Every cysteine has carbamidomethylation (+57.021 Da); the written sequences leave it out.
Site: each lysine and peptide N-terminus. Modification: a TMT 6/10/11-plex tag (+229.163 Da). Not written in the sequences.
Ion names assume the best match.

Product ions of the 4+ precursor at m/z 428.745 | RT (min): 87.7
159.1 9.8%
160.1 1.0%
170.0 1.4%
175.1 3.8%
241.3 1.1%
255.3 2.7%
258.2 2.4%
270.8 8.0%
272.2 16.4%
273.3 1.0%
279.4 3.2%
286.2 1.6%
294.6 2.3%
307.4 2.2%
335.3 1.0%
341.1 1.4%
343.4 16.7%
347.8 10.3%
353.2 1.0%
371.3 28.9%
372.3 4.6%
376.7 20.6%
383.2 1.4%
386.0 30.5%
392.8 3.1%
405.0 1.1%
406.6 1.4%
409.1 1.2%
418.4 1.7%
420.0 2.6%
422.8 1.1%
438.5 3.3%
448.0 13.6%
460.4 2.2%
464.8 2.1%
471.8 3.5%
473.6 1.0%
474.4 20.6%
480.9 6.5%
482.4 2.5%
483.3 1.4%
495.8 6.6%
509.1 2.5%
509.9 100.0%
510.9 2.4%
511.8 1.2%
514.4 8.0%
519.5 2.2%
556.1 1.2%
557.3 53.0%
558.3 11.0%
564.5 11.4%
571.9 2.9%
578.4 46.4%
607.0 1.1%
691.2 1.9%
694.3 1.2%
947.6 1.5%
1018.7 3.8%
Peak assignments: imm W = 159.1 | y1 = 175.1 | y2-NH3 = 255.3 | y2 = 272.2 | y4^2 = 279.4 | b4^2 or y8^3 = 343.4 | y5^2 = 347.8 | y3 = 371.3 | y3 M+1 = 372.3 | b8^3 = 386.0 | b5^2 = 392.8 | b9^3 = 448.0 | y7^2 = 464.8 | b6^2 = 474.4 | b2-NH3 = 482.4 | b7^2 = 509.9 | y8^2 = 514.4 | y4 = 557.3 | y4 M+1 = 558.3 | y9^2 = 571.9 | b8^2 = 578.4 | b7 = 1018.7
Best candidate: RLADVYAHWVPR
Match confidence: near certain, 99%
PTMs: only the fixed ones | Chemical formula: C77[13C]4H123N22[15N]O18 | Calculated monoisotopic mass: 1710.9521 Da | Explained intensity: 79% | Precursor neutral mass: 1710.951 Da

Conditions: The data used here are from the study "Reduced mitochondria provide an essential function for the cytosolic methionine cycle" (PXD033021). Sample species: Paratrimastix pyriformis. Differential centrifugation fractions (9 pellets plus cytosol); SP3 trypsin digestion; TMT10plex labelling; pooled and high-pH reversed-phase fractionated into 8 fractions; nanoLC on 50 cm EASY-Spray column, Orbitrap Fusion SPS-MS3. Conditions of this sample: material: cells; tmt channels: differential centrifugation subcellular fractions (LOPIT). Digestion: trypsin. Fragmentation: CID; instrument: Orbitrap Fusion. Low-resolution MS/MS; allow 0.5 m/z on fragment masses.